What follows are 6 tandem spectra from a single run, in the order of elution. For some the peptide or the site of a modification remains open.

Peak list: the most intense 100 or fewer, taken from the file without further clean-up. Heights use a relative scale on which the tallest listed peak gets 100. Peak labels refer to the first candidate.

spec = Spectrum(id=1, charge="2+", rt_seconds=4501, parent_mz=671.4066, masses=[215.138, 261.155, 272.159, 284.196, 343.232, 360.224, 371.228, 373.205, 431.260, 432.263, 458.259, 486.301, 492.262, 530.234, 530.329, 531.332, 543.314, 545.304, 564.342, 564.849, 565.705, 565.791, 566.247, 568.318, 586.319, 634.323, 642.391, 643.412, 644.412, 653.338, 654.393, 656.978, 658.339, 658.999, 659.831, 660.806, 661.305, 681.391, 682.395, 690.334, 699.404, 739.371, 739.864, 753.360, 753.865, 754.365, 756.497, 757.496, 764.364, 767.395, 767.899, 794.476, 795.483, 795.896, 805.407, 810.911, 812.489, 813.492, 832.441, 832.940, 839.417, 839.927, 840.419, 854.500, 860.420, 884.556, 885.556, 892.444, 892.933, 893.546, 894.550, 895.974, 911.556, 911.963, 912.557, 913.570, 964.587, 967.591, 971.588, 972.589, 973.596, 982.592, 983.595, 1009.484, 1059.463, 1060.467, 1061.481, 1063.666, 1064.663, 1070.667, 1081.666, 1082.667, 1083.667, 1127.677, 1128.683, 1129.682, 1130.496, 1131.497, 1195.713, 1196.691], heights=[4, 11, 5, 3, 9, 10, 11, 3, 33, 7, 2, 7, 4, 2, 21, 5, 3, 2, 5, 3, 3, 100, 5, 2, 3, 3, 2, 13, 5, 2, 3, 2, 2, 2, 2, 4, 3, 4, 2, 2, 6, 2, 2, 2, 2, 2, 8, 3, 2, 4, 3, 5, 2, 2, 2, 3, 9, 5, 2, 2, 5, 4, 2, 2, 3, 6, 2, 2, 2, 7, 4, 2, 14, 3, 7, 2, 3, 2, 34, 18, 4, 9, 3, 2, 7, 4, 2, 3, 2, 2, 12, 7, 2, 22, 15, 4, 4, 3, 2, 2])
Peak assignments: 971.588 y9, 431.260 y4, 1127.677 y11, 530.329 y5, 972.589 y9 13C, 1128.683 y11 13C, 911.556 b9, 643.412 y6, 1081.666 b11, 261.155 y2, 371.228 b4, 360.224 y3, 812.489 b8, 343.232 a4, 982.592 b10, 756.497 y7, 893.546 b9-H2O, 432.263 y4 13C, 486.301 y9 2+, 912.557 b9 13C, 1082.667 b11 13C, 884.556 y8, 699.404 b7, 794.476 b8-H2O, 564.342 y11 2+, 272.159 b3, 531.332 y5 13C, 813.492 b8 13C, 644.412 y6 13C, 973.596 y9 13C2, 1129.682 y11 13C2, 681.391 b7-H2O, 894.550 b9-H2O 13C, 215.138 b2, 964.587 b10-H2O, 284.196 internal IVA, 983.595 b10 13C, 586.319 b6, 757.496 y7 13C, 564.849 y11 2+ 13C, 1195.713 b12, 885.556 y8 13C, 795.483 b8-H2O 13C, 682.395 b7-H2O 13C, 458.259 b5, 1083.667 b11 13C2
Top candidate: TLGVSQLIVAVNK - high, 99%

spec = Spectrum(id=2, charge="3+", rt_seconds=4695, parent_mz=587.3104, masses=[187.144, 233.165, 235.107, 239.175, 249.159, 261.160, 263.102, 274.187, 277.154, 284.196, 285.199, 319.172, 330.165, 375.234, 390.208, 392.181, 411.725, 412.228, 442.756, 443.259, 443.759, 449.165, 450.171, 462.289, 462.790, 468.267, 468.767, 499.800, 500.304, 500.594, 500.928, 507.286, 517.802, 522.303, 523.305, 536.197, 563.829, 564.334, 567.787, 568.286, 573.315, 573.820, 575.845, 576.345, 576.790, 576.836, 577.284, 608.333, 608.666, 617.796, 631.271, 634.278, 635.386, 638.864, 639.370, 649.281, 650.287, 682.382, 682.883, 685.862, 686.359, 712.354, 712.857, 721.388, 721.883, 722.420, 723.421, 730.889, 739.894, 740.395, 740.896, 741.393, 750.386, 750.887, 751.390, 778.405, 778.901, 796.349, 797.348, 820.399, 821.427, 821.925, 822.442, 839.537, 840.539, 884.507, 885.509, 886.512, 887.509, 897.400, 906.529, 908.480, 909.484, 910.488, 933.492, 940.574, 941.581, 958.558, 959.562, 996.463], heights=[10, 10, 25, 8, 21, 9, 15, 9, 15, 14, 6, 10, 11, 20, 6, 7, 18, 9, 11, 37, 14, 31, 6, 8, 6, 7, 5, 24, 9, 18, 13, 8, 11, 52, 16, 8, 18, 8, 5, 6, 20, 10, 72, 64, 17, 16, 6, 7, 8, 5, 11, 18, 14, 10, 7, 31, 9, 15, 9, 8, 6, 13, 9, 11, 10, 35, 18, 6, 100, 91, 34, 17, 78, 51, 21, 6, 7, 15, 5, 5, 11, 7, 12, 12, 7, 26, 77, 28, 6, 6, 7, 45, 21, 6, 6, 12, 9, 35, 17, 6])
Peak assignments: 750.386 y14 2+, 750.887 y14 2+ 13C, 751.390 y14 2+ 13C2, 500.594 y14 3+, 634.278 y6, 563.829 b10 2+, 500.928 y14 3+ 13C, 721.388 b13 2+, 319.172 y3, 233.165 a2, 261.160 b2, 507.286 b9 2+, 564.334 b10 2+ 13C, 685.862 b12 2+, 390.208 y4, 686.359 b12 2+ 13C
Top candidate: FLPDKAIDIIDEAGSR - fairly high, 90%

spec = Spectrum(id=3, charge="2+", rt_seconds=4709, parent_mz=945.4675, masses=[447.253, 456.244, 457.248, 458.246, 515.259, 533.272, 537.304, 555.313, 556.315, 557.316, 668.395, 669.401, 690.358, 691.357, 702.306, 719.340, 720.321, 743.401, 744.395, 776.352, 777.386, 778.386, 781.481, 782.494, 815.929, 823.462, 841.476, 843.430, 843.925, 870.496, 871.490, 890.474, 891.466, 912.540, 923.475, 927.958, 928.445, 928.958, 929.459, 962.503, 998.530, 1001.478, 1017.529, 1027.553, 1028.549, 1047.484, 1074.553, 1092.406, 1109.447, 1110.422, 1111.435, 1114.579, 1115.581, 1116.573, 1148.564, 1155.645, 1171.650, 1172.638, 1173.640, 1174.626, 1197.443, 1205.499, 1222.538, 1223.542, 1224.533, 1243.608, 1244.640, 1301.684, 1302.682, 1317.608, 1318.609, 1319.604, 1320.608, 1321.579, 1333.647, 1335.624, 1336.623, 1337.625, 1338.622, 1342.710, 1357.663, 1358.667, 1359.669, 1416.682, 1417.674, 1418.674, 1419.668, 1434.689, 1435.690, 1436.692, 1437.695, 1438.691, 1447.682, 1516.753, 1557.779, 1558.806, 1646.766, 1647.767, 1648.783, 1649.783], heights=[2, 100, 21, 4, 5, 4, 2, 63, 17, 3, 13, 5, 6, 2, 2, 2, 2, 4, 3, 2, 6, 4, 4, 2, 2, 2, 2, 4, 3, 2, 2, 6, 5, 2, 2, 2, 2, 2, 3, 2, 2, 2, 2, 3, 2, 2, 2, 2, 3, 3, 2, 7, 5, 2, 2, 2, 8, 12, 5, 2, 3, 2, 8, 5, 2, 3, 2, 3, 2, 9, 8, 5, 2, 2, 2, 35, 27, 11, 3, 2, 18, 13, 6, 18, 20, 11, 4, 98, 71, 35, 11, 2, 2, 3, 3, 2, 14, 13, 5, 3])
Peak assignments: 456.244 y4, 1434.689 b13, 1435.690 b13 13C, 555.313 y5, 1335.624 b12, 1436.692 b13 13C2, 1336.623 b12 13C, 457.248 y4 13C, 1417.674 b13-NH3, 1357.663 y12, 1416.682 b13-H2O, 556.315 y5 13C, 1646.766 b15, 1647.767 b15 13C, 1358.667 y12 13C, 668.395 y6, 1418.674 b13-NH3 13C, 1337.625 b12 13C2, 1437.695 b13 13C3, 1317.608 b12-H2O, 1318.609 b12-H2O 13C, 1222.538 b11, 1114.579 y10, 1359.669 y12 13C2, 1648.783 b15 13C2, 1223.542 b11 13C, 669.401 y6 13C, 1115.581 y10 13C, 1319.604 b12-H2O 13C2, 515.259 b5-H2O, 1419.668 b13-NH3 13C2, 843.430 y15 2+, 533.272 b5, 781.481 y7, 1338.622 b12 13C3, 843.925 y15 2+ 13C, 1027.553 y9, 1649.783 b15 13C3, 1557.779 y14, 557.316 y5 13C2, 1109.447 b10, 776.352 b7, 1320.608 b12-H2O 13C3, 537.304 y5-H2O, 1205.499 b11-NH3, 1028.549 y9 13C
Top candidate: GFQSINESDMLLVPDPK - high, 99%

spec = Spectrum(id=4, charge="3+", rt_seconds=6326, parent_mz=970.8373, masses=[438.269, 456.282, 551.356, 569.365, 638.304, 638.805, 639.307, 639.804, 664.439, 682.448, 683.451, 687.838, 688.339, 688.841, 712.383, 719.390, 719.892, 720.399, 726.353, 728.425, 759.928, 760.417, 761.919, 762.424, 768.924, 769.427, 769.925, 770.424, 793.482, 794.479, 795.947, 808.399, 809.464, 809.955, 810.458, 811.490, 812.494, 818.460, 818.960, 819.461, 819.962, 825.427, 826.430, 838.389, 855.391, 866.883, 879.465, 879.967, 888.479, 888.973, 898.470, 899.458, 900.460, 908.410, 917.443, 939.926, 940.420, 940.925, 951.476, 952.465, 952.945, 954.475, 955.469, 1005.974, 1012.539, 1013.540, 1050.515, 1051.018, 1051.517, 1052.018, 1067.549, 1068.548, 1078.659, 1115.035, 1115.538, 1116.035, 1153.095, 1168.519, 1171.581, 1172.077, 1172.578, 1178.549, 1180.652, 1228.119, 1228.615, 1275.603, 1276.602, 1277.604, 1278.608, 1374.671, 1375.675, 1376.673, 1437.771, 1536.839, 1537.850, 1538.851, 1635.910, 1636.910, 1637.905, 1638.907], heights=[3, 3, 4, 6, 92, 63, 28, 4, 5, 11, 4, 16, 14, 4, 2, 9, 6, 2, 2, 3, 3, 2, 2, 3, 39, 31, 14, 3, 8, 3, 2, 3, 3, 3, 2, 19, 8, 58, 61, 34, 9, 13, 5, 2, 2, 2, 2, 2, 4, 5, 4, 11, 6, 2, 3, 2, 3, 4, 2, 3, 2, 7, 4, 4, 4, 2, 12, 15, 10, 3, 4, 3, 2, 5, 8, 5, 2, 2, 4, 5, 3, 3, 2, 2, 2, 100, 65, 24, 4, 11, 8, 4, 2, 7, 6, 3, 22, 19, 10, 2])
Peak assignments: 1275.603 y11, 638.304 y11 2+, 1276.602 y11 13C, 638.805 y11 2+ 13C, 639.307 y11 2+ 13C2, 1277.604 y11 13C2, 1635.910 b17, 811.490 b8, 1636.910 b17 13C, 687.838 y12 2+, 1051.018 y20 2+ 13C, 688.339 y12 2+ 13C, 1050.515 y20 2+, 1374.671 y12, 682.448 b7, 1051.517 y20 2+ 13C2, 1637.905 b17 13C2, 1115.538 y21 2+ 13C, 812.494 b8 13C, 1375.675 y12 13C, 793.482 b8-H2O, 1536.839 b16, 1537.850 b16 13C, 569.365 b6, 664.439 b7-H2O, 1116.035 y21 2+ 13C2, 1115.035 y21 2+, 1172.077 y22 2+ 13C, 1171.581 y22 2+, 688.841 y12 2+ 13C2, 551.356 b6-H2O, 639.804 y11 2+ 13C3, 683.451 b7 13C, 1278.608 y11 13C3, 1376.673 y12 13C2, 1052.018 y20 2+ 13C3, 794.479 b8-H2O 13C, 1178.549 y10, 1172.578 y22 2+ 13C2, 438.269 b5-H2O, 1538.851 b16 13C2, 456.282 b5, 1638.907 b17 13C3, 1437.771 b15, 1228.615 y23 2+ 13C, 1228.119 y23 2+
Top candidate: TVAALILEPVAGNMGVVPPDEEFLMAAR - fairly high, 90%

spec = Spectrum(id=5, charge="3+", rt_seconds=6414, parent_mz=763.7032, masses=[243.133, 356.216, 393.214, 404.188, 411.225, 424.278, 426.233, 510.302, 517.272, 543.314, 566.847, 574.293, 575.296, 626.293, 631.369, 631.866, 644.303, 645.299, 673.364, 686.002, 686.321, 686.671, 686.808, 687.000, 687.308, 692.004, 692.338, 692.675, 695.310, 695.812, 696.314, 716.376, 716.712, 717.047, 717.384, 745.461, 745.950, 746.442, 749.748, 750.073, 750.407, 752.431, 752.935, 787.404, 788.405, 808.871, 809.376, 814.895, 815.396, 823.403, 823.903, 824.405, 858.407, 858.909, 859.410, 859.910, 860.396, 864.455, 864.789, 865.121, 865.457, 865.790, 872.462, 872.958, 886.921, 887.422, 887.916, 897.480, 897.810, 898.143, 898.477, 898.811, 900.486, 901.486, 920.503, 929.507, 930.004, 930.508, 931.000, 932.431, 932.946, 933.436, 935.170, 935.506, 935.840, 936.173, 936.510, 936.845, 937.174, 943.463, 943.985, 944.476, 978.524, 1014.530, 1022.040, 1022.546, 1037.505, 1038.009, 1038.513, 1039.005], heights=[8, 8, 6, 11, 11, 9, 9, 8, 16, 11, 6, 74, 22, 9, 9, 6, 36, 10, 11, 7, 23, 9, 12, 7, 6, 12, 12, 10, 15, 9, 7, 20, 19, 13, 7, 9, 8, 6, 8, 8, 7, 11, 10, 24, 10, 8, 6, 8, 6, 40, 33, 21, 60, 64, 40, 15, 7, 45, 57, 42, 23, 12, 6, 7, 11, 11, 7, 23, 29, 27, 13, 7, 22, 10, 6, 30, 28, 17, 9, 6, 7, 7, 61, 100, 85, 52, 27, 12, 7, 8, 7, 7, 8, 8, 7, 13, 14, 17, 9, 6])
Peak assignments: 574.293 y5, 823.403 y15 2+, 644.303 b7, 823.903 y15 2+ 13C, 787.404 y7, 575.296 y5 13C, 900.486 y8, 824.405 y15 2+ 13C2, 1038.009 y19 2+ 13C, 517.272 y4, 1037.505 y19 2+, 692.004 y19 3+, 692.338 y19 3+ 13C, 404.188 y3, 673.364 y6, 901.486 y8 13C, 788.405 y7 13C, 692.675 y19 3+ 13C2, 1038.513 y19 2+ 13C2, 426.233 b5, 626.293 b7-H2O, 814.895 y15-NH3 2+, 1039.005 y19 2+ 13C3, 932.431 y17 2+, 815.396 y15-NH3 2+ 13C
Top candidate: SGAPISMPGMMDTILNVGLNDR - fairly high, 90%

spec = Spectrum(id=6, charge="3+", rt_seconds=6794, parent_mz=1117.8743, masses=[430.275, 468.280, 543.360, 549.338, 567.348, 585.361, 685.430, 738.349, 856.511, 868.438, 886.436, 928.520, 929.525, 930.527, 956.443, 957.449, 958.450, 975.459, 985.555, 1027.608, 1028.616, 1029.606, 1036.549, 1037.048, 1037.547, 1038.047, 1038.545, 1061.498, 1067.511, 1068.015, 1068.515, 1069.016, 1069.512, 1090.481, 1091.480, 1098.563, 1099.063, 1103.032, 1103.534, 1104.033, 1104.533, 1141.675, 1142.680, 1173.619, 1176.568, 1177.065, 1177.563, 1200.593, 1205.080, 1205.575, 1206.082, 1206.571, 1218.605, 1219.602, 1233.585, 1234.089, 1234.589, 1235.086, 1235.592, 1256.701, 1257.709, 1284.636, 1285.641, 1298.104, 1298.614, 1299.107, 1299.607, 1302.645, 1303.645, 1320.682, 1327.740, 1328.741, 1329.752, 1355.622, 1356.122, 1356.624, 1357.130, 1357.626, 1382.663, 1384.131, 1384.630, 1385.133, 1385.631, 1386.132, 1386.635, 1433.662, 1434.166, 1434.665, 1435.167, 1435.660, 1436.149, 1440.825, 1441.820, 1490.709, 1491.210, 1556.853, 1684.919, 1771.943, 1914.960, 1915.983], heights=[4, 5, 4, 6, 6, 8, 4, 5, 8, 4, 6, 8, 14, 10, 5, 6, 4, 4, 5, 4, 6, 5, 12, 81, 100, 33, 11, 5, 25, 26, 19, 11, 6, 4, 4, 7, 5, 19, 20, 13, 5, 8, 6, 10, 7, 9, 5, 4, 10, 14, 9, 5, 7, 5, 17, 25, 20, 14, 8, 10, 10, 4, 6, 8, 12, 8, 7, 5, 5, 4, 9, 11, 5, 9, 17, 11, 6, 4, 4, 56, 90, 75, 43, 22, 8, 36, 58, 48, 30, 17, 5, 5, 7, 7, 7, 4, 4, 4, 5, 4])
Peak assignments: 1384.630 y26 2+ 13C, 1385.133 y26 2+ 13C2, 1434.166 y27 2+ 13C, 1384.131 y26 2+, 1434.665 y27 2+ 13C2, 1385.631 y26 2+ 13C3, 1433.662 y27 2+, 1435.167 y27 2+ 13C3, 1068.015 y19 2+ 13C, 1067.511 y19 2+, 1234.089 y23 2+ 13C, 1234.589 y23 2+ 13C2, 1103.534 y20 2+ 13C, 1068.515 y19 2+ 13C2, 1103.032 y20 2+, 1356.122 y25 2+ 13C, 1233.585 y23 2+, 1235.086 y23 2+ 13C3, 1205.575 y22 2+ 13C, 1104.033 y20 2+ 13C2, 1298.614 y24 2+ 13C, 1356.624 y25 2+ 13C2, 1069.016 y19 2+ 13C3, 1205.080 y22 2+, 1206.082 y22 2+ 13C2, 1355.622 y25 2+, 1177.065 y21 2+ 13C, 585.361 b6, 1299.107 y24 2+ 13C2, 1298.104 y24 2+, 1218.605 b13, 1176.568 y21 2+, 1299.607 y24 2+ 13C3, 567.348 b6-H2O, 1357.130 y25 2+ 13C3, 886.436 b9, 1104.533 y20 2+ 13C3, 1219.602 b13 13C, 1177.563 y21 2+ 13C2, 738.349 y6, 468.280 b5-H2O, 1200.593 b13-H2O, 975.459 y17 2+, 868.438 b9-H2O
Top candidate: GLTTLVGDEGGFAPSLASHDEAFDLLM[Oxidation]MAIEK - low, 50%; alternatively GLTTLVGDEGGFAPSLASHDEAFDLLMM[Oxidation]AIEK - low, 40%
The site of the modification is ambiguous.

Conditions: Digested with trypsin. Spectra were acquired by CID fragmentation; the instrument was LTQ Orbitrap Velos.